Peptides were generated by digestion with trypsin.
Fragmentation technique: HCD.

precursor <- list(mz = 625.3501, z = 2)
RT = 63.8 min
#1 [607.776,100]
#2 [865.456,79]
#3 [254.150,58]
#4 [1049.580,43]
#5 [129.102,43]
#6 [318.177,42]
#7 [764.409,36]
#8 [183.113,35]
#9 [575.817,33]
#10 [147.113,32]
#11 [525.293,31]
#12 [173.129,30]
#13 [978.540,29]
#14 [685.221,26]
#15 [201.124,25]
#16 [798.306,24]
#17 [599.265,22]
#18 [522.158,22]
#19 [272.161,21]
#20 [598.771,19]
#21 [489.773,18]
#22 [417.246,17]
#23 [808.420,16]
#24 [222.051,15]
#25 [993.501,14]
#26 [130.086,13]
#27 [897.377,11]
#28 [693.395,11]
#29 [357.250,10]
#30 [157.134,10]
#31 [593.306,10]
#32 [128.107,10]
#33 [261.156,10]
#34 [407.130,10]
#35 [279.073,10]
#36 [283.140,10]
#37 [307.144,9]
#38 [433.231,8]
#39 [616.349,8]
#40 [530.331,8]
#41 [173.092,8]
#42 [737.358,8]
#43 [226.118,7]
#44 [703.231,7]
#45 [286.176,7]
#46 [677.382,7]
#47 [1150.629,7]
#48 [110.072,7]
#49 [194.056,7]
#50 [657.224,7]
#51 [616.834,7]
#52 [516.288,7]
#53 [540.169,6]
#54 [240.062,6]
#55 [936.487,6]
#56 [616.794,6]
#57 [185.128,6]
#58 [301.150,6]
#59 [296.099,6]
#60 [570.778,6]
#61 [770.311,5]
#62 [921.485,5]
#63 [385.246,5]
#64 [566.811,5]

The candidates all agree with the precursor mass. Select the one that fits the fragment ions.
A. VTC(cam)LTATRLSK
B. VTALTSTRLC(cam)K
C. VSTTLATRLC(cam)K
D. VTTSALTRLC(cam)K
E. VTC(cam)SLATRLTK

Result: B, VTALTSTRLC(cam)K. Compare the matched b and y ions: 6 for A, 15 for B, 5 for C, 8 for D and 6 for E.

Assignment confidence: 0.99
Fragment matches: y1-H2O (129.102), y1-NH3 (130.086), y1 (147.113), internal AL-CO (157.134), internal TA (173.092), a2 (173.129), b2-H2O (183.113), internal AL (185.128), b2 (201.124), b3-H2O (254.150), b3 (272.161), internal TAL (286.176), y2 (307.144), a4 (357.250), b4 (385.246), y7(2+) (433.231), y8(2+) (489.773), y9-H2O(2+) (516.288), y9(2+) (525.293), y10-H2O(2+) (566.811), y10(2+) (575.817), p-H2O(2+) (616.349), p-NH3(2+) (616.834), y5 (677.382), y6 (764.409), y7 (865.456), y8 (978.540), y9 (1049.580), y10 (1150.629)